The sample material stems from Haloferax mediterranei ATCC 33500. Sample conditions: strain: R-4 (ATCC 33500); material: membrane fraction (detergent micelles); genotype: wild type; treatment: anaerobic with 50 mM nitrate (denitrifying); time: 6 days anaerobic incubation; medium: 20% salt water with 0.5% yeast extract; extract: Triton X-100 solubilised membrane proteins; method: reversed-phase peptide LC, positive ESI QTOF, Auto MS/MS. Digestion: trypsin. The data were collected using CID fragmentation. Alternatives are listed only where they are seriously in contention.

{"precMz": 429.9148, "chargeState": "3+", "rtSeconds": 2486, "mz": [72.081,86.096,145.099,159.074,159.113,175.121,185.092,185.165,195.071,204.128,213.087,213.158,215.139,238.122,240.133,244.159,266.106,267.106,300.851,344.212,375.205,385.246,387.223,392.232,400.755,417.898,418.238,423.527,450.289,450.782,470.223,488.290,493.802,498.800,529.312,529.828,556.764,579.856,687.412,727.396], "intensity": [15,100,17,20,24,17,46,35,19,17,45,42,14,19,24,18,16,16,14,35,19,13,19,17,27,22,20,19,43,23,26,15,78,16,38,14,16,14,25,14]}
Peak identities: 86.096 [immonium L/I], 493.802 [y9²⁺], 213.087 [b2-H2O], 450.289 [y8²⁺], 213.158 [int VI], 529.312 [y10²⁺], 185.165 [int VI-CO], 344.212 [y6²⁺], 400.755 [y7²⁺], 470.223 [b5-H2O], 687.412 [y6], 387.223 [int SVIS], 392.232 [y7-NH3²⁺], 72.081 [immonium V], 579.856 [y11²⁺]
Potential peptides:
1) ETASVISLSRPK: secure
Modified residues: none | Intensity explained: 54% | Backbone bonds with an ion: 6 of 11 | Protein match: ABC-type branched-chain amino acid transport system, permease protein II (livM, I3R8C7) | Residues: 415-426